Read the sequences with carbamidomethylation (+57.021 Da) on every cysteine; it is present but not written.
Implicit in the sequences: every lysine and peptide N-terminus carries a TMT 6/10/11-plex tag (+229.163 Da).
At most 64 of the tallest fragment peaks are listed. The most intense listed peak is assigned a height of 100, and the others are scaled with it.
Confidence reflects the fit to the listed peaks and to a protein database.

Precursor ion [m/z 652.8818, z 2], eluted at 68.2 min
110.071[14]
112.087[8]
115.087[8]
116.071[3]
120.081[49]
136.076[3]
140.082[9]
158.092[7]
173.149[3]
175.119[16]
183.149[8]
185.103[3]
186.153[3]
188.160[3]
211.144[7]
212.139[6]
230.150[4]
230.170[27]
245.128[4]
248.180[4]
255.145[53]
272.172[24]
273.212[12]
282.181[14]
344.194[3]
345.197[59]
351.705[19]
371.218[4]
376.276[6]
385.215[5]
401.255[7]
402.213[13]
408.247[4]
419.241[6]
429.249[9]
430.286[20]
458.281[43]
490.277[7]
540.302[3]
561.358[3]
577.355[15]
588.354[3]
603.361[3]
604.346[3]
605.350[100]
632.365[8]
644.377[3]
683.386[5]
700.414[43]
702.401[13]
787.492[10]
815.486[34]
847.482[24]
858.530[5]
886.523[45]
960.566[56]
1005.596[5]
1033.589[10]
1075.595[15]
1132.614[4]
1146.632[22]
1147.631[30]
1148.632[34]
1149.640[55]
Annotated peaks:
| m/z | ion |
|---|---|
| 112.087 | imm. R-NH3 |
| 120.081 | imm. F |
| 158.092 | y1-NH3 |
| 175.119 | y1 |
| 183.149 | internal PI-CO |
| 211.144 | internal PI |
| 230.170 | intact tag |
| 245.128 | internal FP |
| 255.145 | y2-NH3 |
| 272.172 | y2 |
| 282.181 | internal PIA |
| 345.197 | b1 |
| 402.213 | y3-NH3 |
| 419.241 | y3 |
| 429.249 | internal FPIA |
| 430.286 | a2 |
| 458.281 | b2 |
| 490.277 | y4 |
| 577.355 | a3 |
| 603.361 | y5 |
| 605.350 | b3 |
| 683.386 | y6-NH3 |
| 700.414 | y6 |
| 702.401 | b4 |
| 787.492 | a5 |
| 815.486 | b5 |
| 847.482 | y7 |
| 858.530 | a6 |
| 886.523 | b6 |
| 960.566 | y8 |
| 1005.596 | a7 |
| 1033.589 | b7 |
Sequence: DIFPIAFPR
Probability: 0.99
Modifications: only the fixed ones
Molecular formula: C61[13C]4H98N13[15N]O14
Matched intensity: 71%
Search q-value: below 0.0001
From protein: Lon protease homolog, mitochondrial (Lonp1, Q8CGK3)
Residues: 930-938
Species: Mus musculus
Order not fixed by the main ion series: none

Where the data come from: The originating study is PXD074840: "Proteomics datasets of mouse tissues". The origin of the sample is Mus musculus. The sample: strain: C57BL/6N; sex: male and female mixed in TMT set. Peptides were produced with trypsin as the protease. The mass spectrometer used was Orbitrap Exploris 240, with HCD as the fragmentation method.